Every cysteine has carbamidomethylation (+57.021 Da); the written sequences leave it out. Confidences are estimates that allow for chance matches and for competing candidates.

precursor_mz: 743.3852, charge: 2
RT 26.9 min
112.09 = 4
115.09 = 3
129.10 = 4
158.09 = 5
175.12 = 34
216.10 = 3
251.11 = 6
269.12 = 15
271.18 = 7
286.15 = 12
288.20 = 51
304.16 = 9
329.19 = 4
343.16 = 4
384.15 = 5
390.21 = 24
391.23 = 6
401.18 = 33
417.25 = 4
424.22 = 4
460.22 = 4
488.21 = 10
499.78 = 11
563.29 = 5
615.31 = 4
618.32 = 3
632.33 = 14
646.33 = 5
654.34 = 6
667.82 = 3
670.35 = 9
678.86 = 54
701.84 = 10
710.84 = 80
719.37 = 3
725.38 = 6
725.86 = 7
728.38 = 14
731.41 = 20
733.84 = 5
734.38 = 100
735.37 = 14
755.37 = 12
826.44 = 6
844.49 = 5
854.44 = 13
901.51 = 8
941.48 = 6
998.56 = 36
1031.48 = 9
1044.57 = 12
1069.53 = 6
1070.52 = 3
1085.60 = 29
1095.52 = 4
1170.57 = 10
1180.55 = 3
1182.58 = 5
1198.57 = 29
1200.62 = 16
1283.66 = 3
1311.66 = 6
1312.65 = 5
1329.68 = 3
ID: ERDSPGIVSQELR, confident
Chemical formula: C61H104N20O23 | Calculated mass: 1484.7583 Da | Error: -1.7 ppm | Explained intensity: 68% | Residues the ladder does not order: S9-Q10
Ion assignments: 175.12 (y1+), 288.20 (y2+), 417.25 (y3+), 632.33 (y5+), 731.41 (y6+), 844.49 (y7+), 901.51 (y8+), 998.56 (y9+), 499.78 (y9++), 1085.60 (y10+), 1200.62 (y11+), 678.86 (y12++), 286.15 (b2+), 401.18 (b3+), 488.21 (b4+), 755.37 (b7+), 854.44 (b8+), 1069.53 (b10+), 1198.57 (b11+), 1311.66 (b12+), 158.09 (y1-NH3+), 271.18 (y2-NH3+), 615.31 (y5-NH3+), 670.35 (y12-NH3++), 269.12 (b2-NH3+), 384.15 (b3-NH3+), 1180.55 (b11-H2O+), 460.22 (a4+), 826.44 (a8+), 1170.57 (a11+), 1283.66 (a12+), 734.38 (precursor-H2O++), 216.10 (internal SQ), 112.09 (immonium R-NH3)

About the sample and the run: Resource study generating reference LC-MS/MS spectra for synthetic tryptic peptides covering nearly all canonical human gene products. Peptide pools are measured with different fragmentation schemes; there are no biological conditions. Sample details: run type: standard. Frag. method: HCD. Material: synthetic peptides.